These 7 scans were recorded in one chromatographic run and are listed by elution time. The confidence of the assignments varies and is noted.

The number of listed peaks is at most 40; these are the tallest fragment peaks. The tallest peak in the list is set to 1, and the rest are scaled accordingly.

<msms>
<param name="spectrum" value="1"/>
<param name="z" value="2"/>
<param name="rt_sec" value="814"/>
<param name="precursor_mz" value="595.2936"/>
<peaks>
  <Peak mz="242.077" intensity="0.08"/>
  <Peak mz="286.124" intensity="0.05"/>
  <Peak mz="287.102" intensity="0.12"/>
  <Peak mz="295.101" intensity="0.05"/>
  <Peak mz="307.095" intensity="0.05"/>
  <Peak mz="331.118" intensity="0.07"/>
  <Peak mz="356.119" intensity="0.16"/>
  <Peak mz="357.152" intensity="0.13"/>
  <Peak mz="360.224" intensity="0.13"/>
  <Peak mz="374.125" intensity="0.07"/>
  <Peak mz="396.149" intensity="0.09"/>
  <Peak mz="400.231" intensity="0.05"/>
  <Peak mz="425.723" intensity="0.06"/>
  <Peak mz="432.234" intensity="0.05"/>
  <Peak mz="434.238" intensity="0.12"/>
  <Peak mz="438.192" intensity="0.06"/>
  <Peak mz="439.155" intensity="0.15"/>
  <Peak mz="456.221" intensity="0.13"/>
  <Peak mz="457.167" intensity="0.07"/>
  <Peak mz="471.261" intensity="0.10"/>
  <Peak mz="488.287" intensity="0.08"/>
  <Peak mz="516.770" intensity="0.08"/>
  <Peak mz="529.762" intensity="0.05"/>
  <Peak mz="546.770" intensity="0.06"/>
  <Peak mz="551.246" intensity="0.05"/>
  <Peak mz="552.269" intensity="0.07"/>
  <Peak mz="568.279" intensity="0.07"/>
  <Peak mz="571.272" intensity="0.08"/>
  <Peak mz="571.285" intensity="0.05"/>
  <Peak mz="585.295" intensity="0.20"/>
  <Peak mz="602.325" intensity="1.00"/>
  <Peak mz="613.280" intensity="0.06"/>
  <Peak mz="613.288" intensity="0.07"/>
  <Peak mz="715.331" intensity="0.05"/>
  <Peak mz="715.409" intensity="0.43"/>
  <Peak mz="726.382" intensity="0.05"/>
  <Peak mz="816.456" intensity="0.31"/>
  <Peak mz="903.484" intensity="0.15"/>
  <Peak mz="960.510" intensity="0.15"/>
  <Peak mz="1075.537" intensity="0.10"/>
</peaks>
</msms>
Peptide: [+43.0058]-ADGSTINQNVK (0.90)
Elemental formula: C47H80N16O20 | Bond coverage: 8 of 10 | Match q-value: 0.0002
Fragment matches:
m/z 602.325: y5
m/z 715.409: y6
m/z 816.456: y7
m/z 585.295: y5-NH3
m/z 356.119: b4-H2O
m/z 960.510: y9
m/z 903.484: y8
m/z 357.152: int NQN
m/z 360.224: y3
m/z 456.221: int NQNV
m/z 1075.537: y10
m/z 488.287: y4
m/z 457.167: b5-H2O
m/z 529.762: y10-NH3^2+

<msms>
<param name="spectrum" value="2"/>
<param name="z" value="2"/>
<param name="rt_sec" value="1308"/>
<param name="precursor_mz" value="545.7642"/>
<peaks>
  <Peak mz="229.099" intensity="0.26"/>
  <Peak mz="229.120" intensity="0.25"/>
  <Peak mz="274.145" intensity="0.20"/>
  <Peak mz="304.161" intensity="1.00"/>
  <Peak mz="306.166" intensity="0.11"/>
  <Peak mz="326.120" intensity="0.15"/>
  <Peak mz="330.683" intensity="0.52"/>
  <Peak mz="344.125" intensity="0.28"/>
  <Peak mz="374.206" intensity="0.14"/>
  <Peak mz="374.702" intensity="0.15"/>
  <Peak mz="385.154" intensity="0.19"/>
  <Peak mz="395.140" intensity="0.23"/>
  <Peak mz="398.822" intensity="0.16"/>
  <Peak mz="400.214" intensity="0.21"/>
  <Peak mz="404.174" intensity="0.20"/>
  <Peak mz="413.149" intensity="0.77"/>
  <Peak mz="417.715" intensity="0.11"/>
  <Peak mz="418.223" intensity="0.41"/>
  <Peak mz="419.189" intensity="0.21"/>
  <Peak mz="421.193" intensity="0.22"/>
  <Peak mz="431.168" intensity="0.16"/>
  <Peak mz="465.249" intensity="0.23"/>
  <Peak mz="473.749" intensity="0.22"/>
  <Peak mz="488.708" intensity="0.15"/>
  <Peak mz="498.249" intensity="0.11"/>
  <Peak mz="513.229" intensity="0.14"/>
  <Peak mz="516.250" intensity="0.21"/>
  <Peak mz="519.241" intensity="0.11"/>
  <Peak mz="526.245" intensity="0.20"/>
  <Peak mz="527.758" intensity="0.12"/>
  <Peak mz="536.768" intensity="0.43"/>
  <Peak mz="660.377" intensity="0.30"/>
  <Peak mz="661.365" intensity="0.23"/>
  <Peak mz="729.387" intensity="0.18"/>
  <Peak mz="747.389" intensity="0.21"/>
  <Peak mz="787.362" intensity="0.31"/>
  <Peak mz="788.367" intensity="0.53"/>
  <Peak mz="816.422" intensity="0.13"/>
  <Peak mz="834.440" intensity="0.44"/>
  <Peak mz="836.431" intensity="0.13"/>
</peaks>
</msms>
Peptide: C[+39.9949]LSSLKDER (0.75)
Fragment matches:
m/z 304.161: y2
m/z 413.149: b4-H2O
m/z 330.683: y5^2+
m/z 834.440: y7
m/z 536.768: p-H2O^2+
m/z 787.362: b7
m/z 660.377: y5
m/z 344.125: b3
m/z 229.099: a2
m/z 465.249: y8-H2O^2+
m/z 747.389: y6
m/z 419.189: y3
m/z 274.145: y4^2+
m/z 729.387: y6-H2O
m/z 431.168: b4
m/z 326.120: b3-H2O
m/z 374.206: y6^2+
m/z 816.422: y7-H2O
m/z 417.715: y7^2+

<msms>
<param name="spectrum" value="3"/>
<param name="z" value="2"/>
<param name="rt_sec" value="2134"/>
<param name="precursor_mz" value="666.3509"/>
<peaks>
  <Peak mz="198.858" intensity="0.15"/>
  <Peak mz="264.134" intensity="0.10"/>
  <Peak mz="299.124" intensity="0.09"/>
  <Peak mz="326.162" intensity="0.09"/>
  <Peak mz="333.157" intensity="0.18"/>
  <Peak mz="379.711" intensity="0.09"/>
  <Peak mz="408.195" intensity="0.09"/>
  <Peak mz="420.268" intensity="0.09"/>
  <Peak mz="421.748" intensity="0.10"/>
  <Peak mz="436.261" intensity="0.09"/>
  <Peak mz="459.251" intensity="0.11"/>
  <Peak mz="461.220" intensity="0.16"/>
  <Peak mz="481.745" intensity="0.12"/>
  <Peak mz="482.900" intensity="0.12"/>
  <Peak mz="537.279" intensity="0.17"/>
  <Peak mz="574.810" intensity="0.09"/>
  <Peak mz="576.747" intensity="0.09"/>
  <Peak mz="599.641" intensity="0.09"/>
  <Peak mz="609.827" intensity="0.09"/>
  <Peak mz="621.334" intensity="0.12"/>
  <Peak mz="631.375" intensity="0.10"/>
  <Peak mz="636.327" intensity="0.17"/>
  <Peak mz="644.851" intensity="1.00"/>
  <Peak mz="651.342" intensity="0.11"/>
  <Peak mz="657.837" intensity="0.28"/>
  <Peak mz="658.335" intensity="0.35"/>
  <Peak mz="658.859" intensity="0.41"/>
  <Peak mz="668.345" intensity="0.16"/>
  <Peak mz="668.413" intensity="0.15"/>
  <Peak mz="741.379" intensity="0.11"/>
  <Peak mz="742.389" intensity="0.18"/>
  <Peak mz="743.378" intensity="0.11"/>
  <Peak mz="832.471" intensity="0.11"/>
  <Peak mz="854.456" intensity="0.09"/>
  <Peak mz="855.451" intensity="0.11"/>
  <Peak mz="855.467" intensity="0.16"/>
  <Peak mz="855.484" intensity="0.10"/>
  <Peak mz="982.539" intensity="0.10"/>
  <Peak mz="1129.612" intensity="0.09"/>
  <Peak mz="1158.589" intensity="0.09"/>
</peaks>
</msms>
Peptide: [+43.0058]-AAFQLGSPWRR (0.40)
Fragment matches:
m/z 658.335: p-NH3^2+ M+1
m/z 657.837: p-NH3^2+
m/z 333.157: b3
m/z 461.220: b4
m/z 741.379: y6-NH3
m/z 982.539: y8-NH3
m/z 1129.612: y9-NH3
m/z 854.456: y7-NH3
m/z 379.711: y6^2+

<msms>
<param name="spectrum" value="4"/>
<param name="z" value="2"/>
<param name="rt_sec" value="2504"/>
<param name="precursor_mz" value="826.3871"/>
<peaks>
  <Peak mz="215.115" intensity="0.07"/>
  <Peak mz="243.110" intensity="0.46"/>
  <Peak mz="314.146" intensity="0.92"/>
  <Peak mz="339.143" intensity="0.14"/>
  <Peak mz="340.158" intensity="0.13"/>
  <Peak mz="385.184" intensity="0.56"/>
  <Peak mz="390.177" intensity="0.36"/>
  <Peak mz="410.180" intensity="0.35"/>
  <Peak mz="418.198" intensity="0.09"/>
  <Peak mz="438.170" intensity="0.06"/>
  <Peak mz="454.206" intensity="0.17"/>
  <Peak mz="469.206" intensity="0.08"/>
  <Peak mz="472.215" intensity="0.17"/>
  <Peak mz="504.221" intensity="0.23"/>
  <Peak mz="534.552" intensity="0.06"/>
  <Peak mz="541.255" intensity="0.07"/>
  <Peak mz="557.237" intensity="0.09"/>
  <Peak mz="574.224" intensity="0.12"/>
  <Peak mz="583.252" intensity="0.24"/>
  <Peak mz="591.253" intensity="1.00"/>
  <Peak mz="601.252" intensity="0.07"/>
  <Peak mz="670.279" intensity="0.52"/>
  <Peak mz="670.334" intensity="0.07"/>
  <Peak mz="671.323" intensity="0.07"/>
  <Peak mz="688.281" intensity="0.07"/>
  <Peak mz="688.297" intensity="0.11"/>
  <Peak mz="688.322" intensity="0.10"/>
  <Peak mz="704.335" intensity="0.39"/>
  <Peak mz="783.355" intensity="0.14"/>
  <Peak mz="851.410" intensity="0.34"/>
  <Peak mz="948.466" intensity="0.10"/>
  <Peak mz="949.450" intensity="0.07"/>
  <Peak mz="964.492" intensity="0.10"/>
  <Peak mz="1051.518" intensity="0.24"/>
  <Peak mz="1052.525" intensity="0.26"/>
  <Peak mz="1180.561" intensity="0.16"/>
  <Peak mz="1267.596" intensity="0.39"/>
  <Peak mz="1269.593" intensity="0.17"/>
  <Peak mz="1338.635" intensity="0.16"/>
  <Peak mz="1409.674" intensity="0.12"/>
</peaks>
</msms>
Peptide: [+43.0058]-AGAAASESLFISNHAY (0.85)
Elemental formula: C72H106N20O25 | Bond coverage: 11 of 15 | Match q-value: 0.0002
Fragment matches:
m/z 591.253: y5
m/z 314.146: b4
m/z 385.184: b5
m/z 670.279: b8-H2O
m/z 243.110: b3
m/z 1267.596: y11
m/z 704.335: y6
m/z 390.177: y3
m/z 410.180: int SNHA
m/z 851.410: y7
m/z 1052.525: y9 M+1
m/z 583.252: b7-H2O
m/z 1051.518: y9
m/z 504.221: y4
m/z 454.206: b6-H2O
m/z 472.215: b6
m/z 1338.635: y12
m/z 1180.561: y10
m/z 783.355: b9-H2O
m/z 339.143: int SNH
m/z 1409.674: y13
m/z 574.224: y5-NH3
m/z 688.297: b8
m/z 964.492: y8
m/z 215.115: a3
m/z 601.252: b7

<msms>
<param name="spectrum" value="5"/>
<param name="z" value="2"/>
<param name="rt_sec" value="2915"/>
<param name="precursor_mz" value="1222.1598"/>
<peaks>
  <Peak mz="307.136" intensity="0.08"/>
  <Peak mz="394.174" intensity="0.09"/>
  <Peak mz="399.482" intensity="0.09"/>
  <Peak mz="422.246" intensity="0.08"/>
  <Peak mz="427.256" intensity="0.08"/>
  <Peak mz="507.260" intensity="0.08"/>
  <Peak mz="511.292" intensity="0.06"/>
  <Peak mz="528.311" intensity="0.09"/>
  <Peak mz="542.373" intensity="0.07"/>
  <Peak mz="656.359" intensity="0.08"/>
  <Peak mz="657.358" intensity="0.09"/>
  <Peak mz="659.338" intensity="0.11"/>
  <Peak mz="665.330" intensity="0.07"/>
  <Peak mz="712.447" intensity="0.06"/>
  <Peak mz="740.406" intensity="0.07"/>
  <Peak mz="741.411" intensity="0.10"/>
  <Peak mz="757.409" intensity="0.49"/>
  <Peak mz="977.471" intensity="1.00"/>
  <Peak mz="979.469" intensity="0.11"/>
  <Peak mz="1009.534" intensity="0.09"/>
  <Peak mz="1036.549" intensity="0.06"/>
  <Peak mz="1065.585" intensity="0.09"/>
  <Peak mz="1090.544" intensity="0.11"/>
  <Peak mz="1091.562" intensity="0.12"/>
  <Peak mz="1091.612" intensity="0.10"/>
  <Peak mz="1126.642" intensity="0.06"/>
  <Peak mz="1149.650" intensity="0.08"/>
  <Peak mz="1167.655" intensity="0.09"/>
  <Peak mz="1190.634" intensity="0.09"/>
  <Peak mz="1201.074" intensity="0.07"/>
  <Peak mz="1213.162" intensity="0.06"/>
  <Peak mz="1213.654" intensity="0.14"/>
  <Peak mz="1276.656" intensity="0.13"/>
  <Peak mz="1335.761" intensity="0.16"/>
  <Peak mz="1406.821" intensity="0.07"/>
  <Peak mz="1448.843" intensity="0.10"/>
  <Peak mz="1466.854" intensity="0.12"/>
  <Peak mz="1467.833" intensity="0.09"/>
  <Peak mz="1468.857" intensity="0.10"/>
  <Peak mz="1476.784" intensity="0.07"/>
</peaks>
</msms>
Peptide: DVVLTQTPLSLSVIPGGTASISC[+57.0215]K (0.75)
Fragment matches:
m/z 977.471: y10
m/z 757.409: b7
m/z 1335.761: b13-H2O
m/z 1213.654: p-NH3^2+
m/z 1276.656: y13
m/z 1466.854: b14
m/z 1090.544: y11
m/z 1448.843: b14-H2O
m/z 528.311: b5
m/z 1167.655: b11
m/z 394.174: y3
m/z 1065.585: y21^2+
m/z 427.256: b4
m/z 507.260: y4
m/z 656.359: b6
m/z 1149.650: b11-H2O
m/z 665.330: y6
m/z 1476.784: y15
m/z 1036.549: b10-H2O
m/z 1213.162: p-H2O^2+

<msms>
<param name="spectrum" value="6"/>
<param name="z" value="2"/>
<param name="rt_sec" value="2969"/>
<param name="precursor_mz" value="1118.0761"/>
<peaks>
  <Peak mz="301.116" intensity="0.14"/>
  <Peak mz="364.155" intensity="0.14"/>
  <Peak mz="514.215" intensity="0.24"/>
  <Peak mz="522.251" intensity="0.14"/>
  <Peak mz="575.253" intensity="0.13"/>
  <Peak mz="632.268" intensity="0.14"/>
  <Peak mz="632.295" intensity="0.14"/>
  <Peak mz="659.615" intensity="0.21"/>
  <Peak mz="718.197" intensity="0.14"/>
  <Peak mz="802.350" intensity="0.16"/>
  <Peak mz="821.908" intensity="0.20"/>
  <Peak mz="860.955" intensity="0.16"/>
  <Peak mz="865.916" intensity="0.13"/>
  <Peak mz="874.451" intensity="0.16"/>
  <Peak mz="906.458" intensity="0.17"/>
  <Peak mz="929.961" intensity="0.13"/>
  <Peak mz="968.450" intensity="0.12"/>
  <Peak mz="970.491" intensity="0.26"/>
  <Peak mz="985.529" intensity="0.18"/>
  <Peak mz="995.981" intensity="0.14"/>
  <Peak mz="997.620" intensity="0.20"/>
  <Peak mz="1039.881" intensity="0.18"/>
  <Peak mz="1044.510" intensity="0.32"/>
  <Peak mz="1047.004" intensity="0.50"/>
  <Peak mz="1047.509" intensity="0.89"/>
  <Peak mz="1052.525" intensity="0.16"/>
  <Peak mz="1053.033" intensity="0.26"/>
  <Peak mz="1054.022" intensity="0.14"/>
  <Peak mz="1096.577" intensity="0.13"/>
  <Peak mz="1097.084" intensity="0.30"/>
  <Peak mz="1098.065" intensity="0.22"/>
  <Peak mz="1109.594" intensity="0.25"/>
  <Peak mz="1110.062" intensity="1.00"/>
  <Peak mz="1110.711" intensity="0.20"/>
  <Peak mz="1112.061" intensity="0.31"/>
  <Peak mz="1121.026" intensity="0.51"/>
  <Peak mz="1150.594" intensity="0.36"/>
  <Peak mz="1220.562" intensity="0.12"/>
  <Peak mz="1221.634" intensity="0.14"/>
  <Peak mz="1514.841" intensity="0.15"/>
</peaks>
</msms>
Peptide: [+43.0058]-VSEFSGANKEKLEATINELI (0.30)
Fragment matches:
m/z 1053.033: b19^2+ M+1
m/z 1052.525: b19^2+
m/z 874.451: b16^2+
m/z 1514.841: y13
m/z 632.268: b6-H2O
m/z 995.981: b18^2+
m/z 575.253: b5-H2O

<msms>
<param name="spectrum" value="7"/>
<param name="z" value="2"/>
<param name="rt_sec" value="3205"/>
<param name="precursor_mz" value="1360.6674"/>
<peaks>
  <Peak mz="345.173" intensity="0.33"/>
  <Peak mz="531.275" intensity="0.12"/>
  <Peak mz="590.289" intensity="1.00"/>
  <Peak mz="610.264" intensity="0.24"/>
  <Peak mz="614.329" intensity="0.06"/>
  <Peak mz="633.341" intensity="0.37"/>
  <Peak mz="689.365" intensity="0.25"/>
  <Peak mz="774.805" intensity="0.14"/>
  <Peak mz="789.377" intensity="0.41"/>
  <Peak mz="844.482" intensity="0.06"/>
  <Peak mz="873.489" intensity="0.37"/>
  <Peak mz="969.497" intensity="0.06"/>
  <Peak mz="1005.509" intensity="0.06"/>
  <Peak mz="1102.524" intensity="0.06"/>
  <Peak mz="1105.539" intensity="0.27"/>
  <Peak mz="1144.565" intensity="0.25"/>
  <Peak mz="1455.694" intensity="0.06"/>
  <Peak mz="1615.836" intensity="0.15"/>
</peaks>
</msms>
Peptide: [+43.0058]-STLSVTC[+57.0215]LVTGFYPDYIAVEWQK (0.35)
Fragment matches:
m/z 590.289: y4
m/z 873.489: y7
m/z 345.173: b3
m/z 1105.539: b10
m/z 1144.565: b11-H2O
m/z 689.365: y5
m/z 531.275: b5

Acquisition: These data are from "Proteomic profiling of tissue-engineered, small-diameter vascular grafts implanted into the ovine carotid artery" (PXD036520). The biological source of the sample is Ovis aries. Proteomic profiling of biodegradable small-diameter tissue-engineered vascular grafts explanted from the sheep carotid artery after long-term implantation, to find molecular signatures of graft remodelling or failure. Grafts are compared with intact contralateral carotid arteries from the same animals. Proteins were digested with trypsin. The instrument was timsTOF Pro.